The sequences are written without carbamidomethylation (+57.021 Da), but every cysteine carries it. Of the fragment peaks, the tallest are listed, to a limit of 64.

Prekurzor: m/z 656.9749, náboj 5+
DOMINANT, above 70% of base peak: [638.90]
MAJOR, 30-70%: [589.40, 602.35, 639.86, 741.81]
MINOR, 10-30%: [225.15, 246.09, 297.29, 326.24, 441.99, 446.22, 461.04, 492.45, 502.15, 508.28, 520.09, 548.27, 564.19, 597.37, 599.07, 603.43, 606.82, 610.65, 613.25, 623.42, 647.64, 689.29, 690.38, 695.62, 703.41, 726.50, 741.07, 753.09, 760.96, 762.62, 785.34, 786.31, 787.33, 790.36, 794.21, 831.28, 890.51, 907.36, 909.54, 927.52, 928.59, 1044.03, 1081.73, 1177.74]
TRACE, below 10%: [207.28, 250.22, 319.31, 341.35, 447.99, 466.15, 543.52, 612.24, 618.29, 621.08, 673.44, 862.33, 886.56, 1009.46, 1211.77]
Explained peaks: 246.09 y2, 726.50 y7, 441.99 y8²⁺, 589.40 y11²⁺, 225.15 b2, 326.24 b3, 790.36 b8, 927.52 b9, 599.07 b12²⁺, 647.64 b13²⁺, 909.54 b9-H2O, 1177.74 y11 or y23²⁺, 928.59 b9 iso1
Match: HSTPAKPAHPATPTKPSTPAKPVVRPVVGQAR
Confidence: 99%
Runners-up: none close
Modified residues: none
Chemical formula: C146H242N46O40
Precursor mass error: +2.0 ppm
Share of listed intensity explained: 19%
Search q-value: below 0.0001
Protein: SH3b domain-containing protein (L860_00780, A0A9X5R1I5)
Location: 249-280
Species: Cutibacterium granulosum
Measured neutral mass: 3279.838 Da
Order not shown by the fragments: H1-S2, P4-A8, P10-T12, T14-K21, P22-V24, P26-Q30, A31-R32

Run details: The material is from Cutibacterium granulosum DSM 20700. Enzyme: trypsin. Precursors were fragmented using CID; instrument: Orbitrap Fusion Lumos. Fragment tolerance: 0.5 m/z.